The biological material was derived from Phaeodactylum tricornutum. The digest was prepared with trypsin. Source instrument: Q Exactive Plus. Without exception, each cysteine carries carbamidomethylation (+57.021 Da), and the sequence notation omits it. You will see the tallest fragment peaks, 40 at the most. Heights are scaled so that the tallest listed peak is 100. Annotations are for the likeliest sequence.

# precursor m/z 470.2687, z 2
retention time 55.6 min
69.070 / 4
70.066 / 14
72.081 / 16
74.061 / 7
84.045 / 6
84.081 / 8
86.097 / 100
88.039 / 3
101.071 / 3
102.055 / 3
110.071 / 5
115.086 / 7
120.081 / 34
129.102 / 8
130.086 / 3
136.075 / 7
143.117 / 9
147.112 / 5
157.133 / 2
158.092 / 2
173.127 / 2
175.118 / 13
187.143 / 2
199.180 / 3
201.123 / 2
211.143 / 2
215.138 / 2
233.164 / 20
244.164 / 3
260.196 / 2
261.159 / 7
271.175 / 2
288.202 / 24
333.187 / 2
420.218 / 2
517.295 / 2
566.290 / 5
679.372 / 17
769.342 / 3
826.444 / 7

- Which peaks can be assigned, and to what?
    86.097 immonium L/I
  88.039 immonium D
  120.081 immonium F
  136.075 immonium Y
  158.092 y1-17
  175.118 y1
  233.164 a2
  261.159 b2
  271.175 y2-17
  288.202 y2
  566.290 y4
  679.372 y5
  826.444 y6

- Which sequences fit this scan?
  IFLYDLR [firm, 99%]

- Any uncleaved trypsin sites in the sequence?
  None were missed.

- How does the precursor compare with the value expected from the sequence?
  The m/z calculates to 470.2686, so the error is +0.3 ppm.

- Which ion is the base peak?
  Identity of m/z 86.097: immonium L/I - the immonium ion of leucine or isoleucine.

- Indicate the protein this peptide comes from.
  Phytanoyl-CoA dioxygenase (PTTT1_LOCUS22693, A0A8J9S531), residues 67 to 73.